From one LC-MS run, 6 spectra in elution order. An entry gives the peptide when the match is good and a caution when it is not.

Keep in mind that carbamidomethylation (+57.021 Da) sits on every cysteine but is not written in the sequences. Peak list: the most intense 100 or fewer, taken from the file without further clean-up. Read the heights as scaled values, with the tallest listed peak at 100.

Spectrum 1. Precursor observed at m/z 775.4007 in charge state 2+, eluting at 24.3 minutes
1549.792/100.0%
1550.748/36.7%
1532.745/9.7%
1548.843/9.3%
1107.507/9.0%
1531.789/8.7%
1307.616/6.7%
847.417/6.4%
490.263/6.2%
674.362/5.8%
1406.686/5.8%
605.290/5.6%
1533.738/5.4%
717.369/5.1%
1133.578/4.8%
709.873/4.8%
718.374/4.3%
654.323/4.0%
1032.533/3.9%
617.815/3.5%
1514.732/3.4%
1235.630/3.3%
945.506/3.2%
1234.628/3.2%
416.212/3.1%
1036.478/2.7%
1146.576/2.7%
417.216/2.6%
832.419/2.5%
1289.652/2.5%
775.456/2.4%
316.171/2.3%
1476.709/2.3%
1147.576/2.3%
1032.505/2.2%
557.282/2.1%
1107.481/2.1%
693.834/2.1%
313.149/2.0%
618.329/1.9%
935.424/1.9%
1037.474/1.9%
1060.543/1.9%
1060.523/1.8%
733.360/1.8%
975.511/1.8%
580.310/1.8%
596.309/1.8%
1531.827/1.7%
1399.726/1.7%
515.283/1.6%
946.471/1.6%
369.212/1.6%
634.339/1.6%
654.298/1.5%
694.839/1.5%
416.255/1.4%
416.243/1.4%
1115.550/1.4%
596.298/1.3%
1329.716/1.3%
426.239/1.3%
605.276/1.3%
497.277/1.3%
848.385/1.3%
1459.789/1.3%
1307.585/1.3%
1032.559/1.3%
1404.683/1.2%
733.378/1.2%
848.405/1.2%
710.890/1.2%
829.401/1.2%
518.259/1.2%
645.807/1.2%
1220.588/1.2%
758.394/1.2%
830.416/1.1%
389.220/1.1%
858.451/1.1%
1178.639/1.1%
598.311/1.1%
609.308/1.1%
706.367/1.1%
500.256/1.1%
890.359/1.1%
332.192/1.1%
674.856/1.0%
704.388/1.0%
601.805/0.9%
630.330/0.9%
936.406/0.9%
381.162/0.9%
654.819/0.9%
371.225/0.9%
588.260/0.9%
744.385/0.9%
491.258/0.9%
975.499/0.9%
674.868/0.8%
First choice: unidentified
Part of the spectrum fits: GSVSLATSDHYTNAK (2+, m/z 775.88): y3 332.19, b6 515.28, y6 733.36, y7 848.39, y8 935.42, y10 1107.51, y11 1220.59, y12 1307.62, y13 1406.69

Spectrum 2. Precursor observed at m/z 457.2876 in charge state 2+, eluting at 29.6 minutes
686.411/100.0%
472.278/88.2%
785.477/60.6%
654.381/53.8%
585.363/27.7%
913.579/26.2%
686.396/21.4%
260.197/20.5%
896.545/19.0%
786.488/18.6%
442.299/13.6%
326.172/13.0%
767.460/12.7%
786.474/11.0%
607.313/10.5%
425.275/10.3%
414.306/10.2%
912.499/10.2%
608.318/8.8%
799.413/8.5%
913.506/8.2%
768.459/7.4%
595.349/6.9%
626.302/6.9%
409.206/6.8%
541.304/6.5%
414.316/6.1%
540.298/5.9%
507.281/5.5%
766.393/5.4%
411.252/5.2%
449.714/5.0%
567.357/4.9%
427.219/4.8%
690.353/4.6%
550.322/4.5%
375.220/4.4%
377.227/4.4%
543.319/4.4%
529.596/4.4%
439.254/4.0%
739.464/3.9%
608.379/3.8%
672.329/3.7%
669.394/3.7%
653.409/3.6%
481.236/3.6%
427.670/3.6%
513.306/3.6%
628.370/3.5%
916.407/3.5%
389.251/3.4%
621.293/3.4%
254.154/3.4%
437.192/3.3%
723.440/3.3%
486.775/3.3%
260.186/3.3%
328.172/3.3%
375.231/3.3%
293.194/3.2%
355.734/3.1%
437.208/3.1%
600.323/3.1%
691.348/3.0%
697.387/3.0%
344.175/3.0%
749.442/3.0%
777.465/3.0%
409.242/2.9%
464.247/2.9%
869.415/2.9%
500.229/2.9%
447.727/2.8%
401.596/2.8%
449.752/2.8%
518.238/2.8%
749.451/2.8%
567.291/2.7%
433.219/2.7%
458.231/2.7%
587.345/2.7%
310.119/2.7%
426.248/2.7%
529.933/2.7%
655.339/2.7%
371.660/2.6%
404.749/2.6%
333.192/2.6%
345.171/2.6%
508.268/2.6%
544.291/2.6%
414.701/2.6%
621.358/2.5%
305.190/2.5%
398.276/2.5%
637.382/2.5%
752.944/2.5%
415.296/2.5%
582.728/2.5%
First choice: unassigned

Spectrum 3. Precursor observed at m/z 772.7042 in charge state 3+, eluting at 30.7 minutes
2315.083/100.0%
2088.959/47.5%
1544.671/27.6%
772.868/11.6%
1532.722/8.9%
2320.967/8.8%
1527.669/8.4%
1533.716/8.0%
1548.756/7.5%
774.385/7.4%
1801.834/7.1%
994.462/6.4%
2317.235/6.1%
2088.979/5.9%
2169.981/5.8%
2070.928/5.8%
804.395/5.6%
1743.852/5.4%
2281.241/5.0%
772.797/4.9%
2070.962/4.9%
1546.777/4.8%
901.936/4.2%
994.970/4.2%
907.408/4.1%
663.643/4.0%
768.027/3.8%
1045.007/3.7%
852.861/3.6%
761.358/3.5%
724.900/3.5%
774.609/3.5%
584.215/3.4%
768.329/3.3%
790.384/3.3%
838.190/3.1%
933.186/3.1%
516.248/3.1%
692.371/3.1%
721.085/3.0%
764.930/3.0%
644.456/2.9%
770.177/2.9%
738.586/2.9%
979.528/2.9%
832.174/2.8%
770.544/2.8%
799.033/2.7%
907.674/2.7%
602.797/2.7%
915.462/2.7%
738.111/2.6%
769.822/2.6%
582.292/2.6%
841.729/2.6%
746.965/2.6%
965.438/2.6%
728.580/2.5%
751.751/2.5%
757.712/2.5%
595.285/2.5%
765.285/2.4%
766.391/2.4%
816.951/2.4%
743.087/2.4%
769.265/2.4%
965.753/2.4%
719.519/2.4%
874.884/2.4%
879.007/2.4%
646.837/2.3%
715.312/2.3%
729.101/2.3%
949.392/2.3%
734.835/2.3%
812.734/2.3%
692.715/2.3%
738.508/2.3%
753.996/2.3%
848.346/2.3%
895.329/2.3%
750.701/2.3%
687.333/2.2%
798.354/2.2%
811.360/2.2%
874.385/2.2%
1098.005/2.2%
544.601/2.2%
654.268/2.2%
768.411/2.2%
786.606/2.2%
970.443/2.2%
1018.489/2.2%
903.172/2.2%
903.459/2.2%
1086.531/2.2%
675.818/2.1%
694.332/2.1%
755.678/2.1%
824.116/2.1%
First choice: none found

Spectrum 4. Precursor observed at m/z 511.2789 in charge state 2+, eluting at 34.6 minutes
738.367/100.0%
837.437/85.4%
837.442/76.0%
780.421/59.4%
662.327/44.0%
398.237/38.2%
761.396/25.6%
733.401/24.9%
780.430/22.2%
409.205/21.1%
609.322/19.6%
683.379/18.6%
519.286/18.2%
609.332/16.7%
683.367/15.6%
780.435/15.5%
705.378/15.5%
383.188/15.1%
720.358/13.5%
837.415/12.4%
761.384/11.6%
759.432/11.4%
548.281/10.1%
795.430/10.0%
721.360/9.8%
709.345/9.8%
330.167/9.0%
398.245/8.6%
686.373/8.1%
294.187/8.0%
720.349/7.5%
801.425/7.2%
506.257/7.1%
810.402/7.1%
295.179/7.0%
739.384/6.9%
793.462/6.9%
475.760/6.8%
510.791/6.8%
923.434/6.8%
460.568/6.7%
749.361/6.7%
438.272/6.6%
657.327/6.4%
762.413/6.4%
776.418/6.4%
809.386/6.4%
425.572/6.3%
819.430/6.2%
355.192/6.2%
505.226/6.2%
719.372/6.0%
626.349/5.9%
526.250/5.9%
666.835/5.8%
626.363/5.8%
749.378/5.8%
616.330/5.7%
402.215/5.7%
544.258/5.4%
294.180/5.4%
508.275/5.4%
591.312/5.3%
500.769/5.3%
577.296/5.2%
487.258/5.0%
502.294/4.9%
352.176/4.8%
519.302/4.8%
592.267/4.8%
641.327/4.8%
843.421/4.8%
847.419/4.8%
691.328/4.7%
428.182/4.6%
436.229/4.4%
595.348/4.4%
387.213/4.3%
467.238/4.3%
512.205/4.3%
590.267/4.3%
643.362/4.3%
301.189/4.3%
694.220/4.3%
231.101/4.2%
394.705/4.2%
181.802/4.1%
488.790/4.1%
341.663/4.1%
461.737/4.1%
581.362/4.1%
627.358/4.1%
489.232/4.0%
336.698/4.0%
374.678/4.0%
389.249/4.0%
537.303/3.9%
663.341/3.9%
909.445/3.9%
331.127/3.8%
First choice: AIVETVDFK, probability 0.98
Backbone bonds with an ion: 7 of 8
What each peak is:
  294.18 y2
  330.17 int. VET
  409.21 y3
  475.76 y8++
  508.28 y4
  591.31 y5-H2O
  595.35 b6-H2O
  609.32 y5
  720.36 y6-H2O
  721.36 y6-H2O isotope
  738.37 y6
  819.43 y7-H2O
  837.44 y7

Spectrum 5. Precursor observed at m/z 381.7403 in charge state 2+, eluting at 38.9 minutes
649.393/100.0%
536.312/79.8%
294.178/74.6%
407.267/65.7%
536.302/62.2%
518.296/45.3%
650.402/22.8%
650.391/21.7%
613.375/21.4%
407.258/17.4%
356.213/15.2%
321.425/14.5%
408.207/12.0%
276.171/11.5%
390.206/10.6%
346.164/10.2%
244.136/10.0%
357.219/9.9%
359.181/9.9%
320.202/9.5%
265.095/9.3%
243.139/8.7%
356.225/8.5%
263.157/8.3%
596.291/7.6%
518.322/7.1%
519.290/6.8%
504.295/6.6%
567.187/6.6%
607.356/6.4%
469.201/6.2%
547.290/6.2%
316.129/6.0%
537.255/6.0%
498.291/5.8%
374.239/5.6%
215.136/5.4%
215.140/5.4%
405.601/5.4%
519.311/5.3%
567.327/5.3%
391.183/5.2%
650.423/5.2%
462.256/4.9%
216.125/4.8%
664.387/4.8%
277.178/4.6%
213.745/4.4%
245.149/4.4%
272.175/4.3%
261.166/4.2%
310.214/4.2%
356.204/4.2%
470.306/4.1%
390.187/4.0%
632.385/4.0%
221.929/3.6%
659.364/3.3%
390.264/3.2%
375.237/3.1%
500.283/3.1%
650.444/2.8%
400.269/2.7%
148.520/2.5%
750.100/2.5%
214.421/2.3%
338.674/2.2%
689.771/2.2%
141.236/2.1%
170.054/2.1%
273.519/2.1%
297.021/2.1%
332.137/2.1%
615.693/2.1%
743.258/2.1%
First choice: unassigned

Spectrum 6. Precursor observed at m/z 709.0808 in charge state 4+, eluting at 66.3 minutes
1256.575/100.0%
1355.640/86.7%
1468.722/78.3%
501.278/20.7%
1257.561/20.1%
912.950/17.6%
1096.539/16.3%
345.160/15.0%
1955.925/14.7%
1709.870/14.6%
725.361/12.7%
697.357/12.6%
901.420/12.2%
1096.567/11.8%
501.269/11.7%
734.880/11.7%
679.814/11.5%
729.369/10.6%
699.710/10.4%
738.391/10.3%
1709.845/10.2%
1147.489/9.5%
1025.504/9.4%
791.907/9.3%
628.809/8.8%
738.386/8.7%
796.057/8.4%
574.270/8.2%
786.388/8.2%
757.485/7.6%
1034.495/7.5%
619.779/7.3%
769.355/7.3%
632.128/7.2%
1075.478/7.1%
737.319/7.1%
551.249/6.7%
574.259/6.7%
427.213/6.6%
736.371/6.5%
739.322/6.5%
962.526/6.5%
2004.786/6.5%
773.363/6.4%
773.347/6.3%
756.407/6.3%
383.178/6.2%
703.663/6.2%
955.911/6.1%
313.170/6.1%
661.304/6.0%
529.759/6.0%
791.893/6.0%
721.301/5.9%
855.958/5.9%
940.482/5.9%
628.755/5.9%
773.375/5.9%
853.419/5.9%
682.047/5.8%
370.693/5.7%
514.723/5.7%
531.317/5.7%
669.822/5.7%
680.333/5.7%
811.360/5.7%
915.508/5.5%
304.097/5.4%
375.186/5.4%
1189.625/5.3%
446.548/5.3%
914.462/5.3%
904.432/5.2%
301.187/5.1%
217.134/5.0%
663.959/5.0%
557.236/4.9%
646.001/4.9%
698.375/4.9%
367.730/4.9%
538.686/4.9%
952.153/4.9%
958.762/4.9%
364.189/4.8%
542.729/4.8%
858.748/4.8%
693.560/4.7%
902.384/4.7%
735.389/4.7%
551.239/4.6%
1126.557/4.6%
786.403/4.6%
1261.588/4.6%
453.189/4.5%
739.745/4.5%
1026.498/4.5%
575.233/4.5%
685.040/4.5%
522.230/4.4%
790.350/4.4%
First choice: not identified

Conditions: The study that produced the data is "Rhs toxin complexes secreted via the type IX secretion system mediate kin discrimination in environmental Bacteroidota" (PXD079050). Sample species: Chryseobacterium nematophagum. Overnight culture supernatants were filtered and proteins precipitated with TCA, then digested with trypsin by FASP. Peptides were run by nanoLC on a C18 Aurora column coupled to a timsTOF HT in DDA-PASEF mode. Conditions of this sample: material: culture supernatant (secreted proteins); time: overnight culture; extract: TCA precipitation. Enzyme used for proteolysis: trypsin. Mass spectrometer: timsTOF HT.